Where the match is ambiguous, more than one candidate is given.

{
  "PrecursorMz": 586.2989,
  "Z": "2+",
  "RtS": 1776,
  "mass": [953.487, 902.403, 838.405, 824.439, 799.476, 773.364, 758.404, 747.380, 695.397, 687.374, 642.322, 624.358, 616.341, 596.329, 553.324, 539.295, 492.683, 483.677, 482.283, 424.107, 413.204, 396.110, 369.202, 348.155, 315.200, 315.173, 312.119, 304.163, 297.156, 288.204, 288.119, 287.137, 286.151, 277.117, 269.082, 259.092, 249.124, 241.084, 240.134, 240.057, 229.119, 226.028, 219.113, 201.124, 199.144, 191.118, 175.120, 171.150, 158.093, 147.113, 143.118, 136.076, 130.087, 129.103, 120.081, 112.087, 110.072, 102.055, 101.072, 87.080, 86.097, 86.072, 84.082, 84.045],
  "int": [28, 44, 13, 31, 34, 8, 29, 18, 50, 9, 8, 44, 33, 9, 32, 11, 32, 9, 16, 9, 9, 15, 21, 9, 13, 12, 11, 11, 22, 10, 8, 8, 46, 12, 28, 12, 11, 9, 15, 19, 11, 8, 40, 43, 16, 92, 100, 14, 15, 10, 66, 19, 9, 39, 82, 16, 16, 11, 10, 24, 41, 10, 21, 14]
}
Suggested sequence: AFEEAAALGHR [99%]
Modifications: none | Elemental formula: C51H78N16O16 | Calculated mass: 1170.5782 Da | Error: +4.3 ppm | Matched intensity: 47% | Precursor neutral mass: 1170.583 Da | Stretches of unproven order: A1-F2, G9-H10
Fragment annotation:
y(1) 175.120
a(2) 191.118
Imm-F 120.081
y(7) 695.397
y(6) 624.358
Imm-L/I 86.097
b(2) 219.113
y(5) 553.324
y(8) 824.439
y(9) 953.487
y(3) 369.202
Imm-R-NH3 112.087
y(4) 482.283
Imm-H 110.072
y(1)-NH3 158.093
Imm-E-H2O 84.045
int. EE 259.092
int. FE 277.117
Imm-E 102.055
int. FE-CO 249.124
int. EE-H2O 241.084
b(3) 348.155

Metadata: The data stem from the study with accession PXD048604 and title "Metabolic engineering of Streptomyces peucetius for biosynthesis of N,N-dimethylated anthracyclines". Organism of origin: Streptomyces peucetius subsp. caesius. Digestion: trypsin. Mass spectrometer Q Exactive HF, fragmentation HCD.